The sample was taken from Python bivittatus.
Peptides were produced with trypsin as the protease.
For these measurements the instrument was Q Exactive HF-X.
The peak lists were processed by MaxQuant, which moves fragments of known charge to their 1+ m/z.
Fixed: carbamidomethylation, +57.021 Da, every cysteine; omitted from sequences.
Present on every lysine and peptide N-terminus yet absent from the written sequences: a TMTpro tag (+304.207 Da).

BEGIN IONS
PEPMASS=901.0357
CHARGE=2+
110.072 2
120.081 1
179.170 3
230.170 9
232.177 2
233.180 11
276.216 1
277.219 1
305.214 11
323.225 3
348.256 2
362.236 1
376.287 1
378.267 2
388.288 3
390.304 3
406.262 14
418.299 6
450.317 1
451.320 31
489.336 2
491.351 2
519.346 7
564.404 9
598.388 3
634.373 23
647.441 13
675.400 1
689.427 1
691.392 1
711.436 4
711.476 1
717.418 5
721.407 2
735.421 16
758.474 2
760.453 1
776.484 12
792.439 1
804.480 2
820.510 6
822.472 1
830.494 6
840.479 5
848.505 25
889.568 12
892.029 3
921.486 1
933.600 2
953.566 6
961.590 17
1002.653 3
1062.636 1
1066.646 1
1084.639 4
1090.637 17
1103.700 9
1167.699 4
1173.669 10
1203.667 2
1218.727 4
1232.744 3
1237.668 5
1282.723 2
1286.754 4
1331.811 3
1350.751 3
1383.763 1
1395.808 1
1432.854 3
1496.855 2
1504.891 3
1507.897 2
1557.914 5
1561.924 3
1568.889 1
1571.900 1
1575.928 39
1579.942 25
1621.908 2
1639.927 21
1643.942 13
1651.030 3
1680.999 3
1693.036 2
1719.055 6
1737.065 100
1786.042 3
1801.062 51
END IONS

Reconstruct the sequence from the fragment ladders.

The precursor's neutral mass is 1800.057 Da, given m/z 901.0357 and charge 2+.

Here is the y series, read from the C-terminus and starting from water plus a proton (19.018):
y1 451.320: +432.302 = K(+304.21)
y2 564.404: +113.084 = L/I
y3 711.436: +147.032 = M(+15.99)
y4 840.479: +129.043 = E
y5 953.566: +113.087 = L/I
y6 1066.646: +113.080 = L/I
y7 1167.699: +101.053 = T
y8 1282.723: +115.024 = D
y9 1395.808: +113.085 = L/I
What is left from the last y ion to MH+: 405.26 = T with the terminal +304.21

b fragments, read from the N-terminus, starting with one proton (1.007):
b1 406.262: +405.255 = T with the terminal +304.21
b2 519.346: +113.084 = L/I
b3 634.373: +115.027 = D
b4 735.421: +101.048 = T
b5 848.505: +113.084 = L/I
b6 961.590: +113.085 = L/I
b7 1090.637: +129.047 = E
b8 1237.668: +147.031 = M(+15.99)
b9 1350.751: +113.083 = L/I
Delta mass, final b ion to full peptide (MH+ minus water): 432.30 = K(+304.21)

The matching peptide is TIDTIIEM[Oxidation]IK; 1800.056 Da is its calculated mass. The ladders do not distinguish L from I.

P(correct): 0.99
Peak annotations:
cleaved tag 305.214
a1 378.267
b1 406.262
y1 451.320
a2 491.351
b2 519.346
y2 564.404
b3 634.373
y3-CH4SO 647.441
y3 711.436
b4 735.421
y4-CH4SO 776.484
a5 820.510
y4-H2O 822.472
b5-H2O 830.494
y4 840.479
b5 848.505
y5-CH4SO 889.568
precursor-H2O++ 892.029
a6 933.600
y5 953.566
b6 961.590
y6-CH4SO 1002.653
a7 1062.636
y6 1066.646
b7 1090.637
y7-CH4SO 1103.700
y7 1167.699
b8-CH4SO 1173.669
y8-CH4SO 1218.727
b8 1237.668
y8 1282.723
b9-CH4SO 1286.754
y9-CH4SO 1331.811
b9 1350.751
y9 1395.808
precursor 1801.062